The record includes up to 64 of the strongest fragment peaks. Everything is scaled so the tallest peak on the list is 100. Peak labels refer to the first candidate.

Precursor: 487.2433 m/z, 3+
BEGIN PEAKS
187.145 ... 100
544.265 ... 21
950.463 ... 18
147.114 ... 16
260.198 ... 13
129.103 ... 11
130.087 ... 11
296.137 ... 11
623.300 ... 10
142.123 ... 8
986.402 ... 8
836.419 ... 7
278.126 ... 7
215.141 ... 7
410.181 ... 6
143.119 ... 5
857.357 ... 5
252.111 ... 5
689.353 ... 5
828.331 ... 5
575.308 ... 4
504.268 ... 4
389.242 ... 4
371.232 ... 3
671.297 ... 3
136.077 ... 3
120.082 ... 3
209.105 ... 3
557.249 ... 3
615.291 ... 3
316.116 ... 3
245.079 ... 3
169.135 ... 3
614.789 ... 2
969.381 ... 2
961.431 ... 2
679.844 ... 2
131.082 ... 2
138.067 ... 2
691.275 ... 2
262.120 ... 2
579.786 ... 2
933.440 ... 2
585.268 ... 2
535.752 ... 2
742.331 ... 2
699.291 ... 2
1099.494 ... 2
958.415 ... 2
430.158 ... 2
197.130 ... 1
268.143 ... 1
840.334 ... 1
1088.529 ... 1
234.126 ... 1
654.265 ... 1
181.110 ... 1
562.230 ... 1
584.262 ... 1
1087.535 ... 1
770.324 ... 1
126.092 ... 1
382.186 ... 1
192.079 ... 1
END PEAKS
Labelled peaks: 147.114 is y1+ +K, 260.198 is y2+ +I, 389.242 is y3+ +E, 504.268 is y4+ +D, 575.308 is y5+ +A, 689.353 is y6+ +N, 836.419 is y7+ +F, 950.463 is y8+ +N, 544.265 is y9++ +H, 579.786 is y10++ +A, 623.300 is y11++ +S, 679.844 is y12++ +I, 215.141 is b2+ +TI, 129.103 is y1-H2O+, 130.087 is y1-NH3+, 371.232 is y3-H2O+, 933.440 is y8-NH3+, 535.752 is y9-NH3++, 614.789 is y11-NH3++, 197.130 is b2-H2O+, 187.145 is a2+, 181.110 is internal AH-CO, 209.105 is internal AH, 234.126 is internal NF-CO, 245.079 is internal DE, 252.111 is internal HN, 262.120 is internal NF, 278.126 is internal SAH-H2O, 296.137 is internal SAH, 316.116 is internal ADE, 410.181 is internal SAHN, 430.158 is internal NADE, 120.082 is imm(F), 615.291 is y11-NH3++ M+1
Proposed sequence: TISAHNFNADEIK (prob. 99%)
Share of listed intensity explained: 80%; Cleavages seen: 12 of 12; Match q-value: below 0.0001; Observed mass: 1458.708 Da; Stretches of unproven order: none

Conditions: Proteolysis was carried out with trypsin. The fragmentation method was HCD, and the measurements were made on Orbitrap Exploris 480.